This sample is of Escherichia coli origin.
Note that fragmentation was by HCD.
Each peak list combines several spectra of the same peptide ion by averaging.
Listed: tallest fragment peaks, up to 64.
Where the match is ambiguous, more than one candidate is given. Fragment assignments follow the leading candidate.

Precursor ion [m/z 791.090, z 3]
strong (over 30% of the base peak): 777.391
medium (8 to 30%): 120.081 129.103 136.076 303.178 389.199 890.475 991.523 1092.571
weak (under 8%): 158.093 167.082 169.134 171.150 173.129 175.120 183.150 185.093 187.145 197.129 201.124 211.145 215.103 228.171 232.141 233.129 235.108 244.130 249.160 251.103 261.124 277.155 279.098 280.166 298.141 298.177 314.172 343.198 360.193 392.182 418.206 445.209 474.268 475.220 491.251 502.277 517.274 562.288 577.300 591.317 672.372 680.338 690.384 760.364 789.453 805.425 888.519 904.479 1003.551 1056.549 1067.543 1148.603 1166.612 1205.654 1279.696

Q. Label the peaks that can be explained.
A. 120.081 is F immonium; 136.076 is Y immonium; 158.093 is y1-NH3; 173.129 is int SI-CO; 175.120 is y1; 201.124 is int SI; 211.145 is b2-NH3; 215.103 is int VD; 228.171 is b2; 232.141 is y2; 233.129 is int PY-CO; 235.108 is int FS; 244.130 is int KD; 249.160 is int YL-CO; 251.103 is int DY-CO; 261.124 is int PY; 277.155 is int YL; 279.098 is int DY; 303.178 is y3; 314.172 is int VVD; 343.198 is b3; 360.193 is int PYV; 389.199 is y7++; 392.182 is int DYL; 418.206 is y4; 475.220 is int PYVD; 491.251 is int VDYL; 502.277 is b9++; 517.274 is y5; 577.300 is b5; 672.372 is b6-H2O; 680.338 is y6; 690.384 is b6; 760.364 is y7-NH3; 777.391 is y7; 789.453 is b7; 888.519 is b8; 890.475 is y8; 991.523 is y9; 1003.551 is b9; 1092.571 is y10; 1148.603 is b10-H2O; 1166.612 is b10; 1205.654 is y11; 1279.696 is b11

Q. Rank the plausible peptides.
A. VKDFSIVVDYLTTLPYVDAGR, firm

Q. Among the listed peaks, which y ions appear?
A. y1, y2, y3, y4, y5, y6, y7, y8, y9, y10 and y11.

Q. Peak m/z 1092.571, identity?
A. m/z 1092.571 = y10; the last 10 residues (TTLPYVDAGR), charge 1+.